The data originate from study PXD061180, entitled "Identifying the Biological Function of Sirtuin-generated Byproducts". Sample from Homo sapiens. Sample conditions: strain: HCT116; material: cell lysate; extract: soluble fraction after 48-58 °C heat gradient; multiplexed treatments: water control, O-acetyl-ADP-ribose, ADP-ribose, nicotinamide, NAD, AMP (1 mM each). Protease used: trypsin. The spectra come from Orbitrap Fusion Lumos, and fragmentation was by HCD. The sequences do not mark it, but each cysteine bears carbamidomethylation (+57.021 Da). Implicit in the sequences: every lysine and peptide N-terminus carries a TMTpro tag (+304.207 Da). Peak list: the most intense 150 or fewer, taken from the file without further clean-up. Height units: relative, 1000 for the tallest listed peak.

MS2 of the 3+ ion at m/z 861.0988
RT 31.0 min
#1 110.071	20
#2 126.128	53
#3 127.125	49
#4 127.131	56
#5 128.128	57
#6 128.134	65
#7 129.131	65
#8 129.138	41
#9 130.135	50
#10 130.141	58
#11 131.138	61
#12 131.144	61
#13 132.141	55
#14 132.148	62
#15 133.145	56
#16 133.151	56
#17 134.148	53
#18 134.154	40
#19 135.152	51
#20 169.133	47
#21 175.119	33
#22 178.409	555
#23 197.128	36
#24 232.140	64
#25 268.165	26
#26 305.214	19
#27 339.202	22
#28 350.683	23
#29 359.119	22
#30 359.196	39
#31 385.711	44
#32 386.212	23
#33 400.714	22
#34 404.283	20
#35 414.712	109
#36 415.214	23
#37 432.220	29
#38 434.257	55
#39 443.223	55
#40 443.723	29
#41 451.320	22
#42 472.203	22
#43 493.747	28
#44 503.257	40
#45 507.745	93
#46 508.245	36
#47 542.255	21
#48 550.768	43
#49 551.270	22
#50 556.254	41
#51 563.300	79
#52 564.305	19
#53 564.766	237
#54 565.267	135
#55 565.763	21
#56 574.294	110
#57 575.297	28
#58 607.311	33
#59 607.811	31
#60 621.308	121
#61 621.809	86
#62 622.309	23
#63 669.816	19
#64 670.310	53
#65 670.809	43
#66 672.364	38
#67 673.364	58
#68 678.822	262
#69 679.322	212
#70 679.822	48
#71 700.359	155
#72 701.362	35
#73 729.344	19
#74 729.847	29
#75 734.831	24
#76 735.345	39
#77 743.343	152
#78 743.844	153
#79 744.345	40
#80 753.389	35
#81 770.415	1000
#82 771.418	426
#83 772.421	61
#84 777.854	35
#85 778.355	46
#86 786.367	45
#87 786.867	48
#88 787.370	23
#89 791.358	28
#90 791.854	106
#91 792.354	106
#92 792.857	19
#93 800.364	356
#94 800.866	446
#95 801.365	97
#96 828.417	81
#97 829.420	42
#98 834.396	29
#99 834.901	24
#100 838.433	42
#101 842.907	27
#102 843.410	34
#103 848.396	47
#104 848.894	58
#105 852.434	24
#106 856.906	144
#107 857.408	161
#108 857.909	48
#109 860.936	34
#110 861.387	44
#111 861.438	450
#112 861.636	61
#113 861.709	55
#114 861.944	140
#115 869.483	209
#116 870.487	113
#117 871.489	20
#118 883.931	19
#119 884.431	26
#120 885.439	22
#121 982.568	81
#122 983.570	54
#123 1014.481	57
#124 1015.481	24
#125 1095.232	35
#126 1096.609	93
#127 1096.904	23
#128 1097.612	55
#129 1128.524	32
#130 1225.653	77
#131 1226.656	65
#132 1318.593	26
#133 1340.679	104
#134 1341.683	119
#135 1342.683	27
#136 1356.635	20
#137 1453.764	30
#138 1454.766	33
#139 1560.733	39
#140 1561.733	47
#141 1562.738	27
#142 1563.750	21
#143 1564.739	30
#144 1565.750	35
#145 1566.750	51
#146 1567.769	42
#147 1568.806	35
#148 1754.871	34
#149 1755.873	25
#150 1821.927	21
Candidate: EEHQGENLDENLVPVAAAEGR, near certain
Modifications: only the fixed ones
Chemical formula: C102[13C]7H174N30[15N]2O40
Calculated monoisotopic mass: 2580.2741 Da
Precursor error: +0.2 ppm
Bond coverage: 19 of 20
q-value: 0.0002
Protein: E3 ubiquitin-protein ligase AMFR (AMFR, Q9UKV5)
Protein positions: 392-412
Taxon: Homo sapiens
Peak annotations:
y(8) 770.42
b(11)++ iso1 800.87
y(8) iso1 771.42
b(11)++ 800.36
b(9)++ 678.82
b(7)++ 564.77
b(9)++ iso1 679.32
y(9) 869.48
b(12)++ iso1 857.41
b(3) 700.36
b(10)++ iso1 743.84
b(10)++ 743.34
b(12)++ 856.91
b(7)++ iso1 565.27
b(8)++ 621.31
y(13) iso1 1341.68
y(9) iso1 870.49
y(6) 574.29
b(4)++ 414.71
b(11)-NH3++ iso1 792.35
b(11)-NH3++ 791.85
y(13) 1340.68
b(11)++ iso2 801.37
b(6)++ 507.75
y(11) 1096.61
b(8)++ iso1 621.81
b(4) 828.42
y(10) 982.57
b(2) 563.30
y(12) 1225.65
y(12) iso1 1226.66
reporter 129.13
reporter 128.13
y(2) 232.14
reporter 132.15
y(8) iso2 772.42
reporter 131.14
reporter 131.14
reporter 130.14
b(12)-NH3++ iso1 848.89
y(7) 673.36
reporter 128.13
b(6) 1014.48
reporter 133.15
reporter 127.13
reporter 133.15
b(5)++ 443.22
b(1) 434.26
reporter 132.14
y(11) iso1 1097.61
y(10) iso1 983.57
reporter 126.13
b(9)-NH3++ 670.31
reporter 134.15
reporter 135.15
reporter 130.14
reporter 127.13
b(12)++ iso2 857.91
b(9)++ iso2 679.82
int(VP-CO) 169.13
b(12)-NH3++ 848.40
y(8)++ 385.71
b(9)-NH3++ iso1 670.81
b(4) iso1 829.42
b(7)-NH3++ 556.25
reporter 129.14
y(5) 503.26
b(10)++ iso2 744.35
reporter 134.15
a(3) 672.36
int(VP) 197.13
b(6)++ iso1 508.25
b(3) iso1 701.36
y(8)-NH3 753.39
y(14) iso1 1454.77
y(1) 175.12
b(7) 1128.52
y(14) 1453.76
y(4) 432.22
b(5)++ iso1 443.72
b(11)-H2O++ 791.36
y(6) iso1 575.30
y(13) iso2 1342.68
int(PVA) 268.17
b(10)-NH3++ 734.83
b(6) iso1 1015.48
y(8)++ iso1 386.21
b(4)++ iso1 415.21
b(8)++ iso2 622.31
b(3)++ 350.68
int(PVAA) 339.20
int(DEN) 359.12
int(ENLD) 472.20
b(9) 1356.64
y(9) iso2 871.49
imm(H) 110.07
whole tag 305.21
b(11)-NH3++ iso2 792.86
b(9)-H2O++ 669.82
b(2) iso1 564.31